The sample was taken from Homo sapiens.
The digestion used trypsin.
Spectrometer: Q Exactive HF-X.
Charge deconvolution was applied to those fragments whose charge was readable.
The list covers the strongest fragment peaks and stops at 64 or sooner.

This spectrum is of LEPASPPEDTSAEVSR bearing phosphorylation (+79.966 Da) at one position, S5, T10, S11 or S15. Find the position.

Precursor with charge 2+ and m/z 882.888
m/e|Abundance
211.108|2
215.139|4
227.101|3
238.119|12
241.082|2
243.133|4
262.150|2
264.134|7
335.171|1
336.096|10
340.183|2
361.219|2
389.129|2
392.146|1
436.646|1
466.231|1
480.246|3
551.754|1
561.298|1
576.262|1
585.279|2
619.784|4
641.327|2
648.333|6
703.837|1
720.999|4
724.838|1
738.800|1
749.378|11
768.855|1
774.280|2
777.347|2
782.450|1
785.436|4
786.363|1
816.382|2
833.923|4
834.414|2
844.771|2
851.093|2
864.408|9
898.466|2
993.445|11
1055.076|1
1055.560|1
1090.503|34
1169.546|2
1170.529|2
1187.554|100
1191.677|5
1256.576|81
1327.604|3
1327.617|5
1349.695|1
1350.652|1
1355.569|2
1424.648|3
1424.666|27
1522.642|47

Site assignment: S5 (LEPAS[Phospho]PPEDTSAEVSR). The ions y9 at 993.445, y10 at 1090.503 and y11 at 1187.554 fit S5 and not T10. Evidence: y9 at 993.445, y10 at 1090.503 and y11 at 1187.554. Fits S5. Does not fit S11. y9 at 993.445, y10 at 1090.503 and y11 at 1187.554 can be matched with the modification on S5, but not with it on S15.

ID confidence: very strong, 99%
Annotated peaks: 262.150: y2 | 361.219: y3 | 561.298: y5 | 648.333: y6 | 749.378: y7 | 864.408: y8 | 993.445: y9 | 1090.503: y10 | 1187.554: y11 | 1522.642: y14 | 243.133: b2 | 340.183: b3 | 1169.546: y11-H2O | 1170.529: y11-NH3 | 585.279: y11-H2O++ | 1256.576: y12-H3PO4 | 1327.617: y13-H3PO4 | 1424.666: y14-H3PO4 | 480.246: b5-H3PO4 | 215.139: a2 | 227.101: int(EP) | 336.096: int(PAS[Phospho])